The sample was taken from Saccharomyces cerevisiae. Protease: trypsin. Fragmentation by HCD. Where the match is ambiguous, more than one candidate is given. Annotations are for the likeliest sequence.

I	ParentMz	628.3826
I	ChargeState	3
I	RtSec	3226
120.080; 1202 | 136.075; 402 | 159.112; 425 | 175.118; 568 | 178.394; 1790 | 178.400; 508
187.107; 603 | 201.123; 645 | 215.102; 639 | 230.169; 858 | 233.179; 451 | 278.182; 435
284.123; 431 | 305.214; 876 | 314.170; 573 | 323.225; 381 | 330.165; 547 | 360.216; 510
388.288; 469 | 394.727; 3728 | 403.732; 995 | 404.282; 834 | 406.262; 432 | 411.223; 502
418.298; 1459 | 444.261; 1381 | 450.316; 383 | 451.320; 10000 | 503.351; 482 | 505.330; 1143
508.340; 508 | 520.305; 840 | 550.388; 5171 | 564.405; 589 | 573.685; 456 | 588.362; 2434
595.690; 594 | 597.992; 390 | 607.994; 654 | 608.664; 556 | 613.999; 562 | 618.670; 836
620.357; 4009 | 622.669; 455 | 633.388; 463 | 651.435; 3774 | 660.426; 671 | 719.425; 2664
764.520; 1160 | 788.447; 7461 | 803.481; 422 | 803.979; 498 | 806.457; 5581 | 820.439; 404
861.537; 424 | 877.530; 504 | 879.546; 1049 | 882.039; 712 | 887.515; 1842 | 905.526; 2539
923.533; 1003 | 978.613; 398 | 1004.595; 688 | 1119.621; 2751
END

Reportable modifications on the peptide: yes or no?
Yes. What should be reported: a TMTpro tag on the N-terminus and a TMTpro tag on K12.

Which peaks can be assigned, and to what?
159.112 int(VS-CO)
187.107 int(VS)
201.123 int(TV)
215.102 int(VD)
305.214 cleaved tag
314.170 int(VDV)
330.165 int(DLT)
406.262 b1
451.320 y1
505.330 b2
550.388 y2
620.357 b3
651.435 y3
719.425 b4
764.520 y4
788.447 b5-H2O
806.457 b5
861.537 y5-H2O
877.530 a6
879.546 y5
887.515 b6-H2O
905.526 b6
978.613 y6
1004.595 b7
1119.621 b8

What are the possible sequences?
(tmtpro)-TVDVSVVDLTVK(tmtpro) (0.99)

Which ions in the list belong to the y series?
y1, y2, y3, y4, y5 and y6.

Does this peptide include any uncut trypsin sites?
Zero missed sites.

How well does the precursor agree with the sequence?
The computed m/z is 628.3830; the error is therefore -0.7 ppm.